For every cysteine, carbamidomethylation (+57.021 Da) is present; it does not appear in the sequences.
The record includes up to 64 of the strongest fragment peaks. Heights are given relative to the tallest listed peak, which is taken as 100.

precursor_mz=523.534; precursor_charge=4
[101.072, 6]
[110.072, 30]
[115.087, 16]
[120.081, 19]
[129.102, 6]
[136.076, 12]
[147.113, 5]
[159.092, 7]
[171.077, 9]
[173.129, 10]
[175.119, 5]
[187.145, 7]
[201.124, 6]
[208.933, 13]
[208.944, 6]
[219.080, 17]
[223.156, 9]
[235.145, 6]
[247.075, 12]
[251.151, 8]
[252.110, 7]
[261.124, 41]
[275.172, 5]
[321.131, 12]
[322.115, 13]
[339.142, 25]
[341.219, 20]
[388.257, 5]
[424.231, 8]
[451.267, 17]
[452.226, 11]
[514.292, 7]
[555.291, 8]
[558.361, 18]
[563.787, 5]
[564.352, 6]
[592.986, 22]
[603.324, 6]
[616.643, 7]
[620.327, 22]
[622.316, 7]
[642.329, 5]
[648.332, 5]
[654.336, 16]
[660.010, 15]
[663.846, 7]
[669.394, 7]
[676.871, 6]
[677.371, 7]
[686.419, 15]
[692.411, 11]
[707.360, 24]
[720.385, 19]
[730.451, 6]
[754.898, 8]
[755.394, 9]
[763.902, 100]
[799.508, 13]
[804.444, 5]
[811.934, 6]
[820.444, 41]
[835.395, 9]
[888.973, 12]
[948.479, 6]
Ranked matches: {"LSNHISSLFREDQIYRI": "high"}
Molecular formula: C93H147N27O28
Calculated mass: 2090.0909 Da
Share of listed intensity explained: 56%
Bonds covered: 11 of 16
From protein: Glucose-6-phosphate 1-dehydrogenase (G6PD, P11413)
Residues: 183-199
Organism: Homo sapiens
Neutral mass: 2090.107 Da
Annotated peaks: imm. Q at 101.072 | imm. H at 110.072 | imm. F at 120.081 | imm. Y at 136.076 | a2 at 173.129 | b2 at 201.124 | HI-CO internal at 223.156 | HI internal at 251.151 | NH internal at 252.110 | SNH-H2O internal at 321.131 | SNH internal at 339.142 | a4 at 424.231 | y3 at 451.267 | b4 at 452.226 | y4 at 564.352 | y14 3+ at 592.986 | y9 2+ at 620.327 | y16 3+ at 660.010 | y10 2+ at 676.871 | y10 2+ isotope at 677.371 | y5 at 692.411 | y11 2+ at 720.385 | y12-H2O 2+ at 754.898 | y12-NH3 2+ at 755.394 | y12 2+ at 763.902 | y13-NH3 2+ at 811.934 | y13 2+ at 820.444 | y14 2+ at 888.973

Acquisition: Species sampled: Homo sapiens. Sample conditions: material: stimulated saliva; extract: LysC and trypsin digest; method: nano-LC C18 reversed phase, Q Exactive HF, top12 DDA HCD. The method of fragmentation was HCD.